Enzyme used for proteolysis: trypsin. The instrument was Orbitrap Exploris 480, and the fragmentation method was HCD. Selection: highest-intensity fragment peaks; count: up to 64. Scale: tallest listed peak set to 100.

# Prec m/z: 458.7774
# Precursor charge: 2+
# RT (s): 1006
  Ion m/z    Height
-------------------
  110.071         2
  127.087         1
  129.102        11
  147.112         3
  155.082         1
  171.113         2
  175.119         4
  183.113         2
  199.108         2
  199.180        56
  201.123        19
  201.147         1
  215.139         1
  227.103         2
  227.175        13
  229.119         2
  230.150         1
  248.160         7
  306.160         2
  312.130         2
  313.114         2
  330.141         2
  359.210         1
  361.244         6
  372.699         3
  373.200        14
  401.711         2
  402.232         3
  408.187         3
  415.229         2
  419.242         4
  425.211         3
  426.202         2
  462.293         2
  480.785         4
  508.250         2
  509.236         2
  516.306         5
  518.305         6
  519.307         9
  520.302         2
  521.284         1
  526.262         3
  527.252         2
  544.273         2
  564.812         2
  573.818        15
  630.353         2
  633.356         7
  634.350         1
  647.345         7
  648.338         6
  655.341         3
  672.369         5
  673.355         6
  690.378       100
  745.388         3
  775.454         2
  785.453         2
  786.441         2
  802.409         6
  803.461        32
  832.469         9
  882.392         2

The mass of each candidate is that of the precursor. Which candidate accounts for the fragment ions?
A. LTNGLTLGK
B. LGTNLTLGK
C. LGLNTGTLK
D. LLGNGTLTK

(D)
Match counts for b and y ions: 4 for A, 4 for B, 7 for C and 9 for D.

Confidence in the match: 0.99
Ions assigned: 690.378 y7; 199.180 a2; 803.461 y8; 227.175 b2; 129.102 y1-H2O; 248.160 y2; 633.356 y6; 361.244 y3; 673.355 y7-NH3; 672.369 y7-H2O; 147.112 y1; 402.232 y8²⁺; 785.453 y8-H2O; 462.293 y4; 330.141 internal GNGT; 786.441 y8-NH3; 171.113 internal LG; 230.150 y2-H2O; 215.139 internal TL